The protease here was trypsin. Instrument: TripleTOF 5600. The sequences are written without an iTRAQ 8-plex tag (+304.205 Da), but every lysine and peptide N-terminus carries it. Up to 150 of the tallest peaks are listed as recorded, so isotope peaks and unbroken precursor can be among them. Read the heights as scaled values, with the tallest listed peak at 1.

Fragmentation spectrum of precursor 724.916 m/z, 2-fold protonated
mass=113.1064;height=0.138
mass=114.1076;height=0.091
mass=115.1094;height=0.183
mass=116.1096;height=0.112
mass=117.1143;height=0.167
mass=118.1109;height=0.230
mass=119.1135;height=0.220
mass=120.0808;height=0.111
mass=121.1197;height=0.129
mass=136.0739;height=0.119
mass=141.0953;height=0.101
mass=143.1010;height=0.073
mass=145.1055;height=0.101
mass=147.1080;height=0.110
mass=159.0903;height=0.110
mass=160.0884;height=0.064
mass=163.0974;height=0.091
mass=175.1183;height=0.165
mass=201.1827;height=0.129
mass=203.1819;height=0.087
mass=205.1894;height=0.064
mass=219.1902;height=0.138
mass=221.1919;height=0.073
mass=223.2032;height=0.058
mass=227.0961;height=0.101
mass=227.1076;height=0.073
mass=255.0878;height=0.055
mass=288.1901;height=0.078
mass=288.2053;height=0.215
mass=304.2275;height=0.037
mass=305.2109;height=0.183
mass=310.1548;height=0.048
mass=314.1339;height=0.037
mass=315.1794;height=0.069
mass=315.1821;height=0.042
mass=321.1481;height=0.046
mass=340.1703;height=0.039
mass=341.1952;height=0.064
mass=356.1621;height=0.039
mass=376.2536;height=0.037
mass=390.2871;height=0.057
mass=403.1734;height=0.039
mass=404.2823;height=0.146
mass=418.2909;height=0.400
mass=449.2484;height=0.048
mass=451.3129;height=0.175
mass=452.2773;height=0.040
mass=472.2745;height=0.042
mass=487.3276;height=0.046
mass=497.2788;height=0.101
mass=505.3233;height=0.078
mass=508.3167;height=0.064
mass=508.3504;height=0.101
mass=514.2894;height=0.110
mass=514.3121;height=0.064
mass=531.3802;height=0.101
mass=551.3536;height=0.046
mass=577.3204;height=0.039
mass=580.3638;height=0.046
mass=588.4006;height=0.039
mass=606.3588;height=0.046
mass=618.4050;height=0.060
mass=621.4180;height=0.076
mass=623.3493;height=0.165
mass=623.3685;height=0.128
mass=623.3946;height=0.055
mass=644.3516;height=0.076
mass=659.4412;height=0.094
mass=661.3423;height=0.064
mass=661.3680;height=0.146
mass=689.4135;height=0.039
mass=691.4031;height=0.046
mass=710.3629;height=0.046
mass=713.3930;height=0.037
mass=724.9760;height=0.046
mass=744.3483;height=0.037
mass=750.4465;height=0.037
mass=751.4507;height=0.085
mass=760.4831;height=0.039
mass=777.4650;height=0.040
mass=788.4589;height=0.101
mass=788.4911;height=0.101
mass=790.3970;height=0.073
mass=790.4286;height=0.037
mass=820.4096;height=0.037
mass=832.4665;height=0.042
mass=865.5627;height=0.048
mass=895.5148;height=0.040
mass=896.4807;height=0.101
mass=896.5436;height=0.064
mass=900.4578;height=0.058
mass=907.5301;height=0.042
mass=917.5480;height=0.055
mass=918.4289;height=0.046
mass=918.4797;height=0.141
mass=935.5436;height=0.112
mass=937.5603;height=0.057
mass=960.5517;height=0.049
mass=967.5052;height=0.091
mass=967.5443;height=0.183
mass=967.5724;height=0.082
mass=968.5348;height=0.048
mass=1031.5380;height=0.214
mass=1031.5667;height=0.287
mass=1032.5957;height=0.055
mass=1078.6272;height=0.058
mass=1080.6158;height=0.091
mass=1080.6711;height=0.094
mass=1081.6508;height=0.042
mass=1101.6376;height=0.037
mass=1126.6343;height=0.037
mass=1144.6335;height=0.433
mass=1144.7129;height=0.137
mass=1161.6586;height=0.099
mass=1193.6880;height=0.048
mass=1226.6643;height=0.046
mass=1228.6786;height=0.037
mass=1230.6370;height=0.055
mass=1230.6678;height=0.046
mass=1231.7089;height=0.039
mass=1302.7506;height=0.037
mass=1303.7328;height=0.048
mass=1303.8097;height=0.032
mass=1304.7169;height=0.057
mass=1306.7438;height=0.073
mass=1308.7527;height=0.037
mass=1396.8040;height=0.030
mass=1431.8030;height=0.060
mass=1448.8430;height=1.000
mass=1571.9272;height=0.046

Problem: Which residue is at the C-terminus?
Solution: Arginine [R].

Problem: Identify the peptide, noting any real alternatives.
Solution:
* LLQEFPELR (90%)

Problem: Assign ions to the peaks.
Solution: 175.1183 -> y1, 288.2053 -> y2, 514.2894 -> y4, 661.3680 -> y5, 790.3970 -> y6, 918.4797 -> y7, 1031.5380 -> y8, 418.2909 -> b1, 531.3802 -> b2, 659.4412 -> b3, 788.4911 -> b4, 935.5436 -> b5, 1032.5957 -> b6, 1161.6586 -> b7, 497.2788 -> y4-NH3, 644.3516 -> y5-NH3, 900.4578 -> y7-H2O, 917.5480 -> b5-H2O, 1144.6335 -> b7-NH3, 760.4831 -> a4, 1448.8430 -> p, 305.2109 -> whole tag, 113.1064 -> reporter ion, 114.1076 -> reporter ion, 115.1094 -> reporter ion, 116.1096 -> reporter ion, 117.1143 -> reporter ion, 118.1109 -> reporter ion, 119.1135 -> reporter ion, 121.1197 -> reporter ion

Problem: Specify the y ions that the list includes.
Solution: y1, y2, y4, y5, y6, y7 and y8.